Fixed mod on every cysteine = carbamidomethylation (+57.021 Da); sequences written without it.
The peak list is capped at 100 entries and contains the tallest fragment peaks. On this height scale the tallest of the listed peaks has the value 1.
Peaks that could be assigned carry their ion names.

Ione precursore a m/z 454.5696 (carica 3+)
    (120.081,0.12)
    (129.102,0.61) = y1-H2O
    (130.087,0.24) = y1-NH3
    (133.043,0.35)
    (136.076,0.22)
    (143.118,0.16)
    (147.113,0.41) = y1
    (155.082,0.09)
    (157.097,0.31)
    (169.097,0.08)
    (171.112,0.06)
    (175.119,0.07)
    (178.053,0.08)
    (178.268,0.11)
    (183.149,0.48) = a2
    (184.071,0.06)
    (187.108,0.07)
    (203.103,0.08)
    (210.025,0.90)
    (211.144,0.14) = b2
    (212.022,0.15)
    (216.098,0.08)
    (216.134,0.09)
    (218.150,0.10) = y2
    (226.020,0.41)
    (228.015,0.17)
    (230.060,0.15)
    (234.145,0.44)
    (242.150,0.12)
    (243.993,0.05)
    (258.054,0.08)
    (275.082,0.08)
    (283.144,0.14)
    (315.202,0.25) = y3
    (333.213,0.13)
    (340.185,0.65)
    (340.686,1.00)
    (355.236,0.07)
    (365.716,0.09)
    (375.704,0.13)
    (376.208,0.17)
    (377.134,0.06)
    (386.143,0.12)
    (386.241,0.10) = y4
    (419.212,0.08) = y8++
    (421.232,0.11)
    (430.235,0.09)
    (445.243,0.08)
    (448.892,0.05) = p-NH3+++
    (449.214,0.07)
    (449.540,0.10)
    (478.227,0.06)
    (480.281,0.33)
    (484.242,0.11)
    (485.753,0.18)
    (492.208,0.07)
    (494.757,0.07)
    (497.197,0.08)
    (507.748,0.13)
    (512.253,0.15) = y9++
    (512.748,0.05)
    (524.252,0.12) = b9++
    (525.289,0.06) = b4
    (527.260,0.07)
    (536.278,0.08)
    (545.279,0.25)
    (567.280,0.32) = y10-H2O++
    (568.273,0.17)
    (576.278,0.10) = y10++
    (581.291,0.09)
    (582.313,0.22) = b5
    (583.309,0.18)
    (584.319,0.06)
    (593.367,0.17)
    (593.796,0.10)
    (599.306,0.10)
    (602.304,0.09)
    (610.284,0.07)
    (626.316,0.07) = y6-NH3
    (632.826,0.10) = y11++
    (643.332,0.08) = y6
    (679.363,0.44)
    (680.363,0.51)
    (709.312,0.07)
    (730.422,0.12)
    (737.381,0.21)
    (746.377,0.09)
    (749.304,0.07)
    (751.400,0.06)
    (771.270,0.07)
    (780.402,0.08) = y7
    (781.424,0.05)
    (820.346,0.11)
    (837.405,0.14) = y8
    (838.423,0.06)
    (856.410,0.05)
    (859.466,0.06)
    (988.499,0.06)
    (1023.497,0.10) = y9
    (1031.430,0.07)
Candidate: PIQWGHQEAPAK, 99%
Modifications: none; Molecular formula: C62H92N18O17; Calculated monoisotopic mass: 1360.6888 Da; Error: -1.3 ppm; Intensity explained: 25%; Backbone bonds with an ion: 10 of 11; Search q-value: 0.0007; Source protein: Acyl-coenzyme A synthetase ACSM2, mitochondrial (Acsm2, Q8K0L3); Protein positions: 32-43; Observed mass: 1360.687 Da; Cleavage: one end was not made by the enzyme; Stretches of unproven order: Q7-E8

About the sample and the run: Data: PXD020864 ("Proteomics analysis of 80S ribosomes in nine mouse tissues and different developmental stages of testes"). The sample analysed here came from Mus musculus. Experimental condition: material: kidney; time: adult; extract: 80S ribosome (monosome) proteins. Digestion enzyme: trypsin. These are HCD spectra acquired on Orbitrap Fusion Lumos.